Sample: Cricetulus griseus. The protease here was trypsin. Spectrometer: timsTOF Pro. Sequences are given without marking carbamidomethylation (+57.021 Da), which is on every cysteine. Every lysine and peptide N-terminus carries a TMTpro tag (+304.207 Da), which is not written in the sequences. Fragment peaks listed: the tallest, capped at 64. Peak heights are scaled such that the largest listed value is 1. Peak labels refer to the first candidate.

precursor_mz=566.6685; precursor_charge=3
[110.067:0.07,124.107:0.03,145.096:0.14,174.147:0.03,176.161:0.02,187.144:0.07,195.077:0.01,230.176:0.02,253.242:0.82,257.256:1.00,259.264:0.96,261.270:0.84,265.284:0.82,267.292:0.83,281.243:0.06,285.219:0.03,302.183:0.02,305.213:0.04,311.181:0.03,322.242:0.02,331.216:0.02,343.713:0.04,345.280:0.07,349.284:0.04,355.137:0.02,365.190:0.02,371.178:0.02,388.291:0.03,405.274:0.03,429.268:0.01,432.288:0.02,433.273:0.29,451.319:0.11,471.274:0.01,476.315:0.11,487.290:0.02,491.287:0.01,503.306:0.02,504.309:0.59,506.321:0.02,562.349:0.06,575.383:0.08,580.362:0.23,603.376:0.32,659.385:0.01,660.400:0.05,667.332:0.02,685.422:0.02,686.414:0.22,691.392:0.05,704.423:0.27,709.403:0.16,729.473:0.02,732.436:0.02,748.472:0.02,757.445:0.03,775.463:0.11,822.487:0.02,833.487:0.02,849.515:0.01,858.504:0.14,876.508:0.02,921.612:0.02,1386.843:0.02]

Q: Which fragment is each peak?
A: 451.319 [y1] | 580.362 [y2] | 709.403 [y3] | 822.487 [y4] | 433.273 [b1] | 504.309 [b2] | 603.376 [b3] | 704.423 [b4] | 775.463 [b5] | 876.508 [b6] | 562.349 [y2-18] | 691.392 [y3-18] | 686.414 [b4-18] | 757.445 [b5-18] | 858.504 [b6-18] | 405.274 [a1] | 476.315 [a2] | 575.383 [a3] | 305.213 [cleaved tag]

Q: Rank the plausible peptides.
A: QAVTATLEEK
Probability correct: 99%
Other possibilities: none

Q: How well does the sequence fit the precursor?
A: The error is -1.2 ppm, given a calculated m/z of 566.6692.